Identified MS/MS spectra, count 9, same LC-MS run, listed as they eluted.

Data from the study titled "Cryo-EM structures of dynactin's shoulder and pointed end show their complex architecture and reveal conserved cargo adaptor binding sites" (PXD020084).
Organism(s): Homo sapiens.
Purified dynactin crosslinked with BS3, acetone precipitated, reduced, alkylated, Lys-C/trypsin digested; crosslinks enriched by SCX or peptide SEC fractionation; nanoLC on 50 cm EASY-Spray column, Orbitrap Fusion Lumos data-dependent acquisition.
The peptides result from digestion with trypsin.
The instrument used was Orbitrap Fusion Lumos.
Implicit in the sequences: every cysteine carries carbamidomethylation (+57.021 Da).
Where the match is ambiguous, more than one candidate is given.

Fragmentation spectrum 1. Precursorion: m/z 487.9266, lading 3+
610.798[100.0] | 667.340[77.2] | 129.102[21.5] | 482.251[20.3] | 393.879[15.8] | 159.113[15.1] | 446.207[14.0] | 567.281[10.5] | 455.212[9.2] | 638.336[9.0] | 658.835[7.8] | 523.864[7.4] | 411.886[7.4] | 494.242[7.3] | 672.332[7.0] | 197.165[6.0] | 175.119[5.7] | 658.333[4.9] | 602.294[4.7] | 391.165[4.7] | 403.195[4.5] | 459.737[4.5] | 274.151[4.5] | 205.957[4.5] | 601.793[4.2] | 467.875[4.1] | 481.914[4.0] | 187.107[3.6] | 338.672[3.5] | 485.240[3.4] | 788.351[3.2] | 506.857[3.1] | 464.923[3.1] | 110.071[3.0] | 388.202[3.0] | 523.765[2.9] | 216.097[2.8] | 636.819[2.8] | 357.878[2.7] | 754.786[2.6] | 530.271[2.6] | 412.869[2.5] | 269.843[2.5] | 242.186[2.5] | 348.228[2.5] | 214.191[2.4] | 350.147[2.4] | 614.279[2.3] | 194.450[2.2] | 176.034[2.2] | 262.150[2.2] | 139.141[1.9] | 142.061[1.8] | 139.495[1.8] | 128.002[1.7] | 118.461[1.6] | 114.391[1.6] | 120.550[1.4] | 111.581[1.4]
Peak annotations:
* 175.119 = y1
* 214.191 = a2
* 216.097 = internal SQ
* 242.186 = b2
* 262.150 = y2
* 274.151 = y4^2+
* 338.672 = y5^2+
* 403.195 = y6^2+
* 459.737 = y7^2+
* 482.251 = p-NH3^3+
* 523.765 = y8^2+
* 530.271 = y4-NH3
* 567.281 = y9^2+
* 601.793 = y10-H2O^2+
* 602.294 = y10-H2O^2+ isotope
* 610.798 = y10^2+
* 658.333 = y5-H2O
* 667.340 = y11^2+
* 788.351 = y6-NH3
Interpretation: KLSSQLEEERSR
ID confidence: high, 99%
PTMs: none
Molecular formula: C59H104N20O23
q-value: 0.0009
Protein match: CTTNBP2 N-terminal-like protein (CTTNBP2NL, Q9P2B4)
Protein positions: 163-174
Organism: Homo sapiens
Observed mass: 1460.758 Da

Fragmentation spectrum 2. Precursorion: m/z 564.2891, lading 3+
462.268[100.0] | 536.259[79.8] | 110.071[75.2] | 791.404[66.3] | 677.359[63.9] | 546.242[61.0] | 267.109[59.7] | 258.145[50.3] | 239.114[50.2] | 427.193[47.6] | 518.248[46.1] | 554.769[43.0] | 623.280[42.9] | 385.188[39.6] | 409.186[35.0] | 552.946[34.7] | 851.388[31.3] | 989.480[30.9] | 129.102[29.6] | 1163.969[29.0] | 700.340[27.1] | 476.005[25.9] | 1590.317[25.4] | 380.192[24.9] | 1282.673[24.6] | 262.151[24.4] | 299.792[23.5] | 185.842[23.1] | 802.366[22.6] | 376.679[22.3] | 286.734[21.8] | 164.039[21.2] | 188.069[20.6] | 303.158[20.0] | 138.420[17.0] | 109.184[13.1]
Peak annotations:
* 110.071 = immonium H
* 262.151 = y2
* 385.188 = b7-H2O^2+
* 462.268 = y4
* 677.359 = y6
* 700.340 = b6
* 791.404 = y7
Interpretation: KLM[+15.9949]HSSSLNNTSISR
ID confidence: fairly high, 90%
PTMs: oxidation on M3
Molecular formula: C68H119N23O25S
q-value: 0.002
Protein match: 3',5'-cyclic-AMP phosphodiesterase 4B (PDE4B, Q07343)
Protein positions: 313-327
Organism: Homo sapiens
Observed mass: 1689.845 Da

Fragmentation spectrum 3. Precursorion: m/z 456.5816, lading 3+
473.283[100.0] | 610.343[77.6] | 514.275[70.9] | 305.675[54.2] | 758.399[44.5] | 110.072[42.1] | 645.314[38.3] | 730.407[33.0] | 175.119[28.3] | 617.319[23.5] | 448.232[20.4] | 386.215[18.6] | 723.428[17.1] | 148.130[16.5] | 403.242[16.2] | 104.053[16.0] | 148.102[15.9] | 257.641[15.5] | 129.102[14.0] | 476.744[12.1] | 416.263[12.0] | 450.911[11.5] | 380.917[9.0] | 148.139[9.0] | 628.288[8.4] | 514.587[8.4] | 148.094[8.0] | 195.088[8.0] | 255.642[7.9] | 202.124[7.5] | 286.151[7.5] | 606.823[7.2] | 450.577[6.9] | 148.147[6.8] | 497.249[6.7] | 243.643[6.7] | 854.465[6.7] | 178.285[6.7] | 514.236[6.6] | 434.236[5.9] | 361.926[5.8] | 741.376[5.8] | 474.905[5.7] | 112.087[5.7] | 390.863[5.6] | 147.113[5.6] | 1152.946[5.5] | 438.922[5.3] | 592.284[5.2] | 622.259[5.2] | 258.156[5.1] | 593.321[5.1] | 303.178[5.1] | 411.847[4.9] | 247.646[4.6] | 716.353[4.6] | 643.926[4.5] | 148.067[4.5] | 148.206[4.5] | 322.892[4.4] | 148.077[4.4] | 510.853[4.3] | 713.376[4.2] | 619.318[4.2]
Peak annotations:
* 104.053 = immonium M
* 110.072 = immonium H
* 112.087 = immonium R-NH3
* 175.119 = y1
* 195.088 = internal HG
* 257.641 = b4^2+
* 258.156 = b2
* 286.151 = y2-NH3
* 303.178 = y2
* 305.675 = y5^2+
* 386.215 = b3
* 416.263 = y3
* 448.232 = b7^2+
* 450.577 = p-H2O^3+
* 450.911 = p-NH3^3+
* 473.283 = y4
* 476.744 = b8^2+
* 497.249 = b4-NH3
* 514.275 = b4
* 593.321 = y5-NH3
* 610.343 = y5
* 617.319 = a5
* 628.288 = b5-NH3
* 645.314 = b5
* 723.428 = y6
* 730.407 = a6
* 741.376 = b6-NH3
* 758.399 = b6
* 854.465 = y7
Interpretation: RTQQMLHGLQR
ID confidence: high, 99%
PTMs: none
Molecular formula: C56H98N22O16S
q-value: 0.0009
Protein match: Double-strand-break repair protein rad21 homolog (RAD21, O60216)
Protein positions: 559-569
Organism: Homo sapiens
Observed mass: 1366.723 Da

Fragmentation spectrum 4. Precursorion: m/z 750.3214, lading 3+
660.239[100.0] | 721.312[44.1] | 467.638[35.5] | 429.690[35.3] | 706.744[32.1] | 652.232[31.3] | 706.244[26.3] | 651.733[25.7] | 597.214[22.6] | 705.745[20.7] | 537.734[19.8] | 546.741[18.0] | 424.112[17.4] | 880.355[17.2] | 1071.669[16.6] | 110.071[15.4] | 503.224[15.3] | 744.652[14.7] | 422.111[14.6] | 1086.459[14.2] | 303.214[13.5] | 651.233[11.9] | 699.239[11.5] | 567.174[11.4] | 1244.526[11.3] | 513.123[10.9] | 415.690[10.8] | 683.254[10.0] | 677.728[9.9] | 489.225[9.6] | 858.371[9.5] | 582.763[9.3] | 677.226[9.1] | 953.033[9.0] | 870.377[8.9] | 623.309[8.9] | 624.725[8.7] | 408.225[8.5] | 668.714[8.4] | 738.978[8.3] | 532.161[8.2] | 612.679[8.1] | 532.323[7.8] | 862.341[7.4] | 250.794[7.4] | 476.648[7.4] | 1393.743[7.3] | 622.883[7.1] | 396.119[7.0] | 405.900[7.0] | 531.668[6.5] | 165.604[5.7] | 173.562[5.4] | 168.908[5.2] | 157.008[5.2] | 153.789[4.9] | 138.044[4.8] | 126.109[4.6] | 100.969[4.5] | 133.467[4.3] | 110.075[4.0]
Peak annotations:
* 110.071 = immonium H
* 408.225 = y4
* 429.690 = b8^2+
* 503.224 = b9^2+
* 537.734 = b10-H2O^2+
* 546.741 = b10^2+
* 623.309 = y6
* 721.312 = b7
* 744.652 = p-NH3^3+
* 858.371 = b8
* 870.377 = y8
* 1086.459 = y10
* 1244.526 = y12
Interpretation: RSSTSSDHFSASECSSQGGFK
ID confidence: fairly high, 90%
PTMs: only the fixed ones
Molecular formula: C90H137N29O37S
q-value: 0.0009
Protein match: Protocadherin-9 (PCDH9, Q9HC56)
Protein positions: 983-1003
Organism: Homo sapiens
Observed mass: 2247.942 Da

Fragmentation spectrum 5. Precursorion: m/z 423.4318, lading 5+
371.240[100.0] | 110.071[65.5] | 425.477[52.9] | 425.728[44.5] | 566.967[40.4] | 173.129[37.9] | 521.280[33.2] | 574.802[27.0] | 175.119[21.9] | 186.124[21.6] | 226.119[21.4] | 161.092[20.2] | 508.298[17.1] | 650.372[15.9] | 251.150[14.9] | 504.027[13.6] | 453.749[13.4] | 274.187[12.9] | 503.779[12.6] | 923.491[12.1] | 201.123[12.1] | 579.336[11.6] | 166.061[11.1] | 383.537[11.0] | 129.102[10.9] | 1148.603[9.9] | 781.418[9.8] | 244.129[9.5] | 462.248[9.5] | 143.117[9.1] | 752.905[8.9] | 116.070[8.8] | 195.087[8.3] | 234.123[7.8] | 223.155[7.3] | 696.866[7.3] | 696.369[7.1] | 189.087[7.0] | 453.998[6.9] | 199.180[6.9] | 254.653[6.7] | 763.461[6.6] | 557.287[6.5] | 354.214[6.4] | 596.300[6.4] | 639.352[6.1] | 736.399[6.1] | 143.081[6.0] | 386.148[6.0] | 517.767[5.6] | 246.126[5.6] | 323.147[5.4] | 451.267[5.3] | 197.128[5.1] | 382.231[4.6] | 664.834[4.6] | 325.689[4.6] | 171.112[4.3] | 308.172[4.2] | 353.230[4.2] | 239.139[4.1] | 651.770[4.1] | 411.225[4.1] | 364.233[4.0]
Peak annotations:
* 110.071 = immonium H
* 143.081 = internal AA
* 143.117 = internal GI-CO
* 161.092 = a2
* 171.112 = internal GI
* 173.129 = internal SI-CO
* 175.119 = y1
* 186.124 = y3^2+
* 189.087 = b2
* 195.087 = internal HG
* 197.128 = internal PV
* 201.123 = internal SI
* 223.155 = internal IH-CO
* 226.119 = internal PQ
* 244.129 = internal DK
* 251.150 = internal IH
* 254.653 = y4^2+
* 274.187 = y2
* 308.172 = internal IHG
* 325.689 = y6^2+
* 353.230 = y3-H2O
* 354.214 = y3-NH3
* 364.233 = internal IIH
* 371.240 = y3
* 382.231 = y7^2+
* 383.537 = y10^3+
* 386.148 = internal PQC
* 451.267 = internal SIIH
* 462.248 = y8^2+
* 508.298 = y4
* 517.767 = y9-NH3^2+
* 521.280 = y14^3+
* 566.967 = y15^3+
* 574.802 = y10^2+
* 579.336 = y5
* 650.372 = y6
* 696.369 = y12^2+
* 696.866 = y12^2+ isotope
* 752.905 = y13^2+
* 763.461 = y7
* 781.418 = y14^2+
* 923.491 = y8
* 1148.603 = y10
Interpretation: TSIIHGIDKPQCLAAHPVR
ID confidence: high, 99%
PTMs: only the fixed ones
Molecular formula: C92H153N29O26S
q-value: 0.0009
Protein match: Low-density lipoprotein receptor-related protein 1B (LRP1B, Q9NZR2)
Protein positions: 1686-1704
Organism: Homo sapiens
Observed mass: 2112.123 Da

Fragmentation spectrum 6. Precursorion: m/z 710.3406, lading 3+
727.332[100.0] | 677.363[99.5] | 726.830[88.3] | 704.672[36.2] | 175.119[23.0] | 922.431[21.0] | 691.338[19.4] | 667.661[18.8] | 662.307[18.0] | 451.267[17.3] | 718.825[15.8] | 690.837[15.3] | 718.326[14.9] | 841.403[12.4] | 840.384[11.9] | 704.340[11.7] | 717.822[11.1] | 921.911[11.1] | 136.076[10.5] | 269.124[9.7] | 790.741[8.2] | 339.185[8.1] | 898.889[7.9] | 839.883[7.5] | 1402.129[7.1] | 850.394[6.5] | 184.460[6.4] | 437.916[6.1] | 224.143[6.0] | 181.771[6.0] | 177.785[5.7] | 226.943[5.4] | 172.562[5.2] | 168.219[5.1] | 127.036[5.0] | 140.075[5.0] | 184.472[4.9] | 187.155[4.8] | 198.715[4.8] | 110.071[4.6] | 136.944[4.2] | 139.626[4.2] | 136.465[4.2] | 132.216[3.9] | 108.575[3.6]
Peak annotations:
* 136.076 = immonium Y
* 175.119 = y1
* 269.124 = b2-NH3
* 339.185 = y5^2+
* 451.267 = y3
* 677.363 = y5
* 704.340 = p-H2O^3+
* 704.672 = p-NH3^3+
* 717.822 = b11-H2O^2+
* 718.326 = b11-H2O^2+ isotope
* 718.825 = b11-H2O^2+ 2nd isotope
* 726.830 = b11^2+
* 727.332 = b11^2+ isotope
* 839.883 = b13^2+
* 840.384 = b13^2+ isotope
* 850.394 = b6-NH3
* 922.431 = y14^2+
Interpretation: ERYFDRINENDPEYIR
ID confidence: fairly high, 90%
PTMs: none
Molecular formula: C93H137N27O31
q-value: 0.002
Protein match: Gamma-adducin (ADD3, Q9UEY8)
Protein positions: 22-37
Organism: Homo sapiens
Observed mass: 2128.000 Da

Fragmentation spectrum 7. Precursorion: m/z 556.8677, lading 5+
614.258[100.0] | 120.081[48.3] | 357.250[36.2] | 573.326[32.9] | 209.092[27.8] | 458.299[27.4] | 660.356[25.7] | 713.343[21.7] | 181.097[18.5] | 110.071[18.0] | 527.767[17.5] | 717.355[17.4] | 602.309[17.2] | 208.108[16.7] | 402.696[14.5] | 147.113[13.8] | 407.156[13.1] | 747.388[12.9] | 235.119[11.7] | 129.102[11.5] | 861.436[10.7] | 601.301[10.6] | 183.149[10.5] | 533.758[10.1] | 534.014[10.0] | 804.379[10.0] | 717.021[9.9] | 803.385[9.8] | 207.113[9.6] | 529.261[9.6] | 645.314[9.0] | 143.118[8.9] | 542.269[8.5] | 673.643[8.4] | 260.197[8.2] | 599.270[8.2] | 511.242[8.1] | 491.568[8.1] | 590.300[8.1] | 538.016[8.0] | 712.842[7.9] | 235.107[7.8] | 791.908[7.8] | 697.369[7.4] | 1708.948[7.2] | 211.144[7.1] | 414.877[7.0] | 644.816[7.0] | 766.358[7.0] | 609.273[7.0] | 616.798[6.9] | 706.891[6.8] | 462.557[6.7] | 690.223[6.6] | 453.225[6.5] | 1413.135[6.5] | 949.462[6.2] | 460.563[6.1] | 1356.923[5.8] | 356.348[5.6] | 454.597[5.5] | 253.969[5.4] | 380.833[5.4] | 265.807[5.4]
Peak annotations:
* 110.071 = immonium H
* 120.081 = immonium F
* 129.102 = y1-H2O
* 147.113 = y1
* 183.149 = internal PI-CO
* 207.113 = internal FS-CO
* 208.108 = b2-H2O
* 209.092 = b2-NH3
* 211.144 = internal PI
* 235.107 = internal FS
* 235.119 = internal PH
* 260.197 = y2
* 357.250 = y3
* 407.156 = internal FSGD
* 458.299 = y4
* 573.326 = y5
* 614.258 = b6-H2O
* 616.798 = y11^2+
* 660.356 = y6
* 717.021 = y19^3+
* 717.355 = y19^3+ isotope
* 747.388 = y7
* 766.358 = b14-NH3^2+
* 803.385 = y22^3+
* 861.436 = y8
* 949.462 = y17-NH3^2+
Interpretation: QPFSGDPHM[+15.9949]VSVHIHFSNSSDTPIK
ID confidence: fairly high, 90%
PTMs: oxidation on M9
Molecular formula: C122H182N34O39S
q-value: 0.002
Protein match: AP-3 complex subunit beta-2 (AP3B2, Q13367)
Protein positions: 880-904
Organism: Homo sapiens
Observed mass: 2779.302 Da

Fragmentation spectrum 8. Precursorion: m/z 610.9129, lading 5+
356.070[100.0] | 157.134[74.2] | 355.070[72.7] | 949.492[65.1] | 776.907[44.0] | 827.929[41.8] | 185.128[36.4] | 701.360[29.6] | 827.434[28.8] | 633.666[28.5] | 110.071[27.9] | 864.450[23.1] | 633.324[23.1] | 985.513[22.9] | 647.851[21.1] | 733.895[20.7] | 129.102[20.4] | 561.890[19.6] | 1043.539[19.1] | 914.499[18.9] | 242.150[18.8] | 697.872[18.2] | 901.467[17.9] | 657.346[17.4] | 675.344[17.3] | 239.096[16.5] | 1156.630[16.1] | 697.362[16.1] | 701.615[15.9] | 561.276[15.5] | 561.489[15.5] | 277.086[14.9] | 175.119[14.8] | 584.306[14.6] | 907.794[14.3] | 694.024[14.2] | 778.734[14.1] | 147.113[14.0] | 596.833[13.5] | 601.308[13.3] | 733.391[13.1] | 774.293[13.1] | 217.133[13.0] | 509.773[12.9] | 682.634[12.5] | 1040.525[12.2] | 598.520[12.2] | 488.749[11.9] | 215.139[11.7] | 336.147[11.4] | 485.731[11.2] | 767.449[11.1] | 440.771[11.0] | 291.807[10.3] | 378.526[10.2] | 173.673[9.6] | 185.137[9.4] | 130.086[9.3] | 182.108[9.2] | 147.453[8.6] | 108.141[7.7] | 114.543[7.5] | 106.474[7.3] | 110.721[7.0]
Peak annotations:
* 110.071 = immonium H
* 129.102 = y1-H2O
* 130.086 = y1-NH3
* 147.113 = y1
* 157.134 = a2
* 185.128 = b2
* 633.324 = y16^3+
* 697.872 = y11^2+
* 733.391 = y12^2+
* 733.895 = y12^2+ isotope
* 776.907 = y13^2+
* 827.434 = y14^2+
* 827.929 = y14^2+ isotope
* 914.499 = y7
* 949.492 = y16^2+
* 1040.525 = y18-NH3^2+
* 1043.539 = y8
* 1156.630 = y9
Interpretation: ALM[+15.9949]EAVSHVQAPFTSATHLEHVRPMFK
ID confidence: fairly high, 90%
PTMs: oxidation on M3
Molecular formula: C136H212N38O38S2
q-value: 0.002
Protein match: Brefeldin A-inhibited guanine nucleotide-exchange protein 1 (ARFGEF1, Q9Y6D6)
Protein positions: 924-950
Organism: Homo sapiens
Observed mass: 3049.528 Da

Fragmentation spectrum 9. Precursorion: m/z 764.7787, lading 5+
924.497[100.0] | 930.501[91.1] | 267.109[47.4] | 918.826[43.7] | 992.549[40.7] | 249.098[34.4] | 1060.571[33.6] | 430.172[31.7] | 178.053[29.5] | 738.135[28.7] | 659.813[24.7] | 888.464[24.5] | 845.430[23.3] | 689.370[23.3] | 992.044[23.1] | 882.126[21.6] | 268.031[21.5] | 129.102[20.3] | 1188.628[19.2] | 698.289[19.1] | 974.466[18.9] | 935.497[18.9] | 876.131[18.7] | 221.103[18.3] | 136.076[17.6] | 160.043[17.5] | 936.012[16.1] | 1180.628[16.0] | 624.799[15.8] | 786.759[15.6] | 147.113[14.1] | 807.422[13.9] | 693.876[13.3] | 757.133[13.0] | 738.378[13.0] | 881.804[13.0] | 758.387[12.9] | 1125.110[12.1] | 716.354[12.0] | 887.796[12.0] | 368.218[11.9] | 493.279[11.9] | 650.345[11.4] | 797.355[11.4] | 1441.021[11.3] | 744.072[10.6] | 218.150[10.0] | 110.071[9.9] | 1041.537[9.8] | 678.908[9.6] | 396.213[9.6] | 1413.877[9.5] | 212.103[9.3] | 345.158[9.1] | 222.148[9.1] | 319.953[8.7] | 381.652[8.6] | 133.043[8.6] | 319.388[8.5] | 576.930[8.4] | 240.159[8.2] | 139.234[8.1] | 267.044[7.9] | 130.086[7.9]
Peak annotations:
* 110.071 = immonium H
* 129.102 = y1-H2O
* 130.086 = y1-NH3
* 133.043 = immonium C(cam)
* 136.076 = immonium Y
* 147.113 = y1
* 218.150 = y2
* 249.098 = b2-H2O
* 267.109 = b2
* 345.158 = internal IAC
* 430.172 = b3
* 493.279 = y4
* 659.813 = y11^2+
* 698.289 = b6
* 716.354 = y12^2+
* 758.387 = y6
* 797.355 = b7
* 845.430 = y7
* 888.464 = y23^3+
* 974.466 = y8
* 1041.537 = y27^3+
Interpretation: EHYPNGVCTVYGKKIDGQQTIIACIESHQFQAK
ID confidence: fairly high, 90%
PTMs: only the fixed ones
Molecular formula: C167H259N47O52S2
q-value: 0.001
Protein match: F-actin-capping protein subunit alpha-2 (CAPZA2, P47755)
Protein positions: 134-166
Organism: Homo sapiens
Observed mass: 3818.857 Da